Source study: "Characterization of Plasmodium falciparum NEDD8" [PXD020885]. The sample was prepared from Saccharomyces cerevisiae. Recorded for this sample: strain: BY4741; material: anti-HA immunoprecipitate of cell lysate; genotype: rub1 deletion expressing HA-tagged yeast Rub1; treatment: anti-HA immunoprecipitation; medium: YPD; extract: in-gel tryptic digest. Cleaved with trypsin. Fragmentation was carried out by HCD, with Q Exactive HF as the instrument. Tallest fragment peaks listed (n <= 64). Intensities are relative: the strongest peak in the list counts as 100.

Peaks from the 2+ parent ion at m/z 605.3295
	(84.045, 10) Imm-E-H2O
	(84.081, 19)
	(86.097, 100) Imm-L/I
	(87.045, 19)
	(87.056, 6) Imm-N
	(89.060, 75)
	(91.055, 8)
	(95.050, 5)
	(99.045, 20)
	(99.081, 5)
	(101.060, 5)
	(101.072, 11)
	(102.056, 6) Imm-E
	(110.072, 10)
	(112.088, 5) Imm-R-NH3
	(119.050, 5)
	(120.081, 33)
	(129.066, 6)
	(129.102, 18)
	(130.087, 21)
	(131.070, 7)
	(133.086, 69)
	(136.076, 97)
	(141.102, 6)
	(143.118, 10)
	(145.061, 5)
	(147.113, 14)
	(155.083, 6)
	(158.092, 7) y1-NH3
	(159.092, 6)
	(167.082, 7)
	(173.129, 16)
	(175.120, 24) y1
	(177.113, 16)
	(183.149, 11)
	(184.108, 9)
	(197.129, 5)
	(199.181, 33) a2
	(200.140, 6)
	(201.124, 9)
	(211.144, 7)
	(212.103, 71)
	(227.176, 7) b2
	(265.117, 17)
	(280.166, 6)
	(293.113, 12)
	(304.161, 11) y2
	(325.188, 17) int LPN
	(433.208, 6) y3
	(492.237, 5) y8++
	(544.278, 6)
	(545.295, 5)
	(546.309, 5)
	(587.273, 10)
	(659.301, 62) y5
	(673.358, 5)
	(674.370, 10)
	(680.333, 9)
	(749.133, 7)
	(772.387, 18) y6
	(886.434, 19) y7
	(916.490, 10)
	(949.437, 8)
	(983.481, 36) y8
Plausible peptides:
1) LLPNLPEEER [secure, 99%]
Mods: none | Calculated monoisotopic mass: 1208.6401 Da | Explained intensity: 33% | Bond coverage: 7 of 9 | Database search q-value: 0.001 | Protein: SCF E3 ubiquitin ligase complex F-box protein GRR1 (GRR1, P24814) | Protein positions: 143-152 | Protein's organism: Saccharomyces cerevisiae